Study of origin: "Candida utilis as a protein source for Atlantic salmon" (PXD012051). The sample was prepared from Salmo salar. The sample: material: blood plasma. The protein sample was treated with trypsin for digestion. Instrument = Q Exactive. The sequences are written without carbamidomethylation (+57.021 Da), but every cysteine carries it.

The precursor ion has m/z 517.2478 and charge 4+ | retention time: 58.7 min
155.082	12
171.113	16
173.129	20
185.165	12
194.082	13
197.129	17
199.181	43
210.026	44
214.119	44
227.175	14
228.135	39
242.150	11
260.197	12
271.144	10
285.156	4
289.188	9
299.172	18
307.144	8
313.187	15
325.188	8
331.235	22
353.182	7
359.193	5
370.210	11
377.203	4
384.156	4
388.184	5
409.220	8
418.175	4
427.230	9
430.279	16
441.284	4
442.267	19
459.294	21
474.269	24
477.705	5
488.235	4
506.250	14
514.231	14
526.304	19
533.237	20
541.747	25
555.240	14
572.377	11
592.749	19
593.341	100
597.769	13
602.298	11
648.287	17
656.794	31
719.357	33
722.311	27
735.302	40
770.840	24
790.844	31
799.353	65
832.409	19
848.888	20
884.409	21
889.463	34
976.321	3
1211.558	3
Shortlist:
1) VQAAVGPMTESLGQGQGQAAK with a potassium ion in place of a proton (+37.956 Da) (unlocalised) | 0.90
Protein match: Apolipoprotein A-II (LOC106605687, A0A1S3RYP1)
Observed mass: 2064.962 Da
What each peak is: 289.188 -> y3 +AAK; 474.269 -> y5 +GQ; 1211.558 -> y12; 656.794 -> y13^2 +T; 722.311 -> y14^2 +M; 770.840 -> y15^2 +P; 799.353 -> y16^2 +G; 848.888 -> y17^2 +V; 884.409 -> y18^2 +A; 228.135 -> b2 +VQ; 299.172 -> b3 +A; 370.210 -> b4 +A; 526.304 -> b6 +VG; 597.769 -> y12-NH3^2; 648.287 -> y13-NH3^2; 790.844 -> y16-NH3^2; 353.182 -> b4-NH3; 242.150 -> int(AAV); 325.188 -> int(AVGP)